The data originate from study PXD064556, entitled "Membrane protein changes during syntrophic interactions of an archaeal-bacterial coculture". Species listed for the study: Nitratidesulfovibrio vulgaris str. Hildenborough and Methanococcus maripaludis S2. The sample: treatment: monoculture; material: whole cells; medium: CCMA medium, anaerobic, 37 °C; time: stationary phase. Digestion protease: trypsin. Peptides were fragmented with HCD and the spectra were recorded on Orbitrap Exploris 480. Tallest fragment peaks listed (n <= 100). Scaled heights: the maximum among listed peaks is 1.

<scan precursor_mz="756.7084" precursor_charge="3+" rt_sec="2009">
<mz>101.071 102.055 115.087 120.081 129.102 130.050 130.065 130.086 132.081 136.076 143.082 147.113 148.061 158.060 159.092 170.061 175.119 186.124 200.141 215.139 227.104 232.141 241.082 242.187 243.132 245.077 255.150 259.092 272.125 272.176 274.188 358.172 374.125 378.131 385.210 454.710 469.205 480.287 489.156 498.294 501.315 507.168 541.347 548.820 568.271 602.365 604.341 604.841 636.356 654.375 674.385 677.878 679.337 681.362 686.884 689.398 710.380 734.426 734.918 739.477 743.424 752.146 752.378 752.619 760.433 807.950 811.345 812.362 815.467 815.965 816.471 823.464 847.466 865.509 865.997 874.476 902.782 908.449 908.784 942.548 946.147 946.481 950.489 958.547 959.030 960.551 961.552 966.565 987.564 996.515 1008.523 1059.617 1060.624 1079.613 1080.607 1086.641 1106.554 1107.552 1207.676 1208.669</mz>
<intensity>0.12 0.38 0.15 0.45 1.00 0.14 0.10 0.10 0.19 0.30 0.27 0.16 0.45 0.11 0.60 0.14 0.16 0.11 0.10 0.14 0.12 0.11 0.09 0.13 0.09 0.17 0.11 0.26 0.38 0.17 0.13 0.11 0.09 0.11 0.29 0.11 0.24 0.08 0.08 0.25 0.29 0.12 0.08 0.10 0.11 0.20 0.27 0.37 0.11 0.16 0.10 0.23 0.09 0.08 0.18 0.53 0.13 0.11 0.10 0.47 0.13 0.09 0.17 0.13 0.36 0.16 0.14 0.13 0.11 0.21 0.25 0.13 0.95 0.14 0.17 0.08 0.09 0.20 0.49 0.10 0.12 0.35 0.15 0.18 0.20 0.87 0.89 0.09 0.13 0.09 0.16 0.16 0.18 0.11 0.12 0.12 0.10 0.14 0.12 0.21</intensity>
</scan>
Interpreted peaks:
| m/z | ion |
|---|---|
| 148.061 | y1 +E |
| 242.187 | b2 +LK |
| 760.433 | b7 |
| 874.476 | b8 +N |
| 987.564 | b9 +I |
| 1086.641 | b10 +V |
| 636.356 | b12++ +NA |
| 686.884 | b13++ +T |
| 743.424 | b14++ +I |
| 807.950 | b15++ +E |
| 996.515 | b18++ +FDD |
| 130.050 | y1-H2O |
| 259.092 | y2-H2O |
| 374.125 | y3-H2O |
| 489.156 | y4-H2O |
| 677.878 | b13-H2O++ |
| 734.426 | b14-H2O++ |
| 734.918 | b14-NH3++ |
| 102.055 | imm E |
| 120.081 | imm F |
Proposed sequence: LKGGKEFNIVNATIEFDDEE 0.99
Formula: C100H154N24O36
Calculated mass: 2267.0958 Da
Precursor mass error: +3.4 ppm
Matched intensity: 18%
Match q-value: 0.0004
Protein match: Hydrogenase maturation factor HypA (hypA, Q6M0H0)
Taxon: Methanococcus maripaludis
Likely co-fragmented peptide: AAELLKIPENQVLSASTGVIGR, 3+, precursor 756.10. Ions: b2 143.082, y1 175.119, y2 232.141, b3 272.125, b4 385.210, b5 498.294, y5 501.315, y6 602.365, y7 689.398, b7 739.477, y9 847.466, y10 960.551, y11 1059.617, b10 1079.613, b11 1207.676